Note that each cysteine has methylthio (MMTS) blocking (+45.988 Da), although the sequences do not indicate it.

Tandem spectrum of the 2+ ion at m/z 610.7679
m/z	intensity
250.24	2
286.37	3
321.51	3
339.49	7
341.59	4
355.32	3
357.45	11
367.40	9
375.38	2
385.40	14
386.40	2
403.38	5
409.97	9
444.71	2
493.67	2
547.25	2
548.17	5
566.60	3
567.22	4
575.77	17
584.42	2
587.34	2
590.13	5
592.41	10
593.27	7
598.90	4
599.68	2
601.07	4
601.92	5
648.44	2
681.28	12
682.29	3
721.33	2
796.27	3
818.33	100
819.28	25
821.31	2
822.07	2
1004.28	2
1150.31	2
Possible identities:
1. ESSVPDSENEK [0.90]
PTMs: none; Cleavages seen: 2 of 10; Protein match: Cytokine-like nuclear factor N-PAC (BEMITA_LOCUS5251, A0A9P0A9U7); Residues: 115-125; Species: Bemisia tabaci
Matched peaks:
| m/z | ion |
|---|---|
| 375.38 | a4 |
| 385.40 | b4-H2O |
| 386.40 | b4-H2O isotope |
| 403.38 | b4 |
| 409.97 | y7^2+ |
| 601.92 | prec-H2O^2+ |
| 818.33 | y7 |
| 819.28 | y7 isotope |
| 1004.28 | y9 |

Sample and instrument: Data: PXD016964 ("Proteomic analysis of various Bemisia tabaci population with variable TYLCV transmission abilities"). The sample material stems from Bemisia tabaci. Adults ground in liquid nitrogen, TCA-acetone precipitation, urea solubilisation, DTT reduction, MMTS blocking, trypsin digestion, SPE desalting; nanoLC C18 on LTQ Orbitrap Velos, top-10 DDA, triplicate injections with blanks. Protease: trypsin. Instrument: LTQ Orbitrap Velos. Fragment m/z values are accurate only to about 0.5.